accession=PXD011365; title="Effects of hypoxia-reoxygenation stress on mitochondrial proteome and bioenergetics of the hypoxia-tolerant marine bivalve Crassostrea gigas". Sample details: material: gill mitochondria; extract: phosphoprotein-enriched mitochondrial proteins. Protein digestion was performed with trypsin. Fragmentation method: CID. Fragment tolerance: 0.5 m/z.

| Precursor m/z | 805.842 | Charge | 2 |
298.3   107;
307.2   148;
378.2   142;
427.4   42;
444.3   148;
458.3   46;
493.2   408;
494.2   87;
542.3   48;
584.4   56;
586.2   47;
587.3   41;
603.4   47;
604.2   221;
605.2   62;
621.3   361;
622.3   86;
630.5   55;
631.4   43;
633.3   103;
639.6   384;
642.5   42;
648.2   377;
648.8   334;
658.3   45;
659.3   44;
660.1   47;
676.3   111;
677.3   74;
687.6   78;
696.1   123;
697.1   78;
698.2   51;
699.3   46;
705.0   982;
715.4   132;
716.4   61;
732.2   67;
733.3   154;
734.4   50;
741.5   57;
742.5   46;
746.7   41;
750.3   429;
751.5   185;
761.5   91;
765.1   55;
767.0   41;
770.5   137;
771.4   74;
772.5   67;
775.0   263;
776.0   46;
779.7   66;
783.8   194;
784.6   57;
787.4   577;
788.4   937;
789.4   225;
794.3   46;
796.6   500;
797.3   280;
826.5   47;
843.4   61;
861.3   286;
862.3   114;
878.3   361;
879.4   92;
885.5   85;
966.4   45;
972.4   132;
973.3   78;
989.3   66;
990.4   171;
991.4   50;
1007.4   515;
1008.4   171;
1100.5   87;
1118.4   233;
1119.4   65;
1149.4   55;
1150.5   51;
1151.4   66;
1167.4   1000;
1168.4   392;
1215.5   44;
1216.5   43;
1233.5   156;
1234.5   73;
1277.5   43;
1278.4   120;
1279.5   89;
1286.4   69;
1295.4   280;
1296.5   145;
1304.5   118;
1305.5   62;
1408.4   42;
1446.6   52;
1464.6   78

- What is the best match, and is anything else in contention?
  #1 TTIQC(cam)EQEQDAC(cam)K: 99%

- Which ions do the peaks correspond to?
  {"y2": 307.2, "y3": 378.2, "b4": 444.3, "y4": 493.2, "y4 isotope": 494.2, "y9 2+": 584.4, "b5-H2O": 586.2, "b5": 604.2, "b5 isotope": 605.2, "y5": 621.3, "y5 isotope": 622.3, "y10 2+": 648.2, "y11 2+": 705.0, "b6-H2O": 715.4, "y6-H2O": 732.2, "b6": 733.3, "b6 isotope": 734.4, "y6": 750.3, "y6 isotope": 751.5, "prec-H2O 2+": 796.6, "b7-H2O": 843.4, "b7": 861.3, "b7 isotope": 862.3, "y7": 878.3, "y7 isotope": 879.4, "b8-H2O": 972.4, "y8-H2O": 989.3, "b8": 990.4, "b8 isotope": 991.4, "y8": 1007.4, "y8 isotope": 1008.4, "b9-H2O": 1100.5, "b9": 1118.4, "b9 isotope": 1119.4, "y9-H2O": 1149.4, "y9": 1167.4, "y9 isotope": 1168.4, "b10-H2O": 1215.5, "b10": 1233.5, "b10 isotope": 1234.5, "y10-H2O": 1277.5, "y10-NH3": 1278.4, "y10-NH3 isotope": 1279.5, "b11-H2O": 1286.4, "y10": 1295.4, "y10 isotope": 1296.5, "b11": 1304.5, "b11 isotope": 1305.5, "b12-H2O": 1446.6, "b12": 1464.6}

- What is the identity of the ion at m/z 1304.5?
  The signal at m/z 1304.5 is annotated b11: the first 11 residues (TTIQCEQEQDA), charge 1+.

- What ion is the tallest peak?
  That's y9 at m/z 1167.4, in other words the last 9 residues (CEQEQDACK), charge 1+.

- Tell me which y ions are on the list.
  y2, y3, y4, y5, y6, y7, y8, y9, y10 and y11.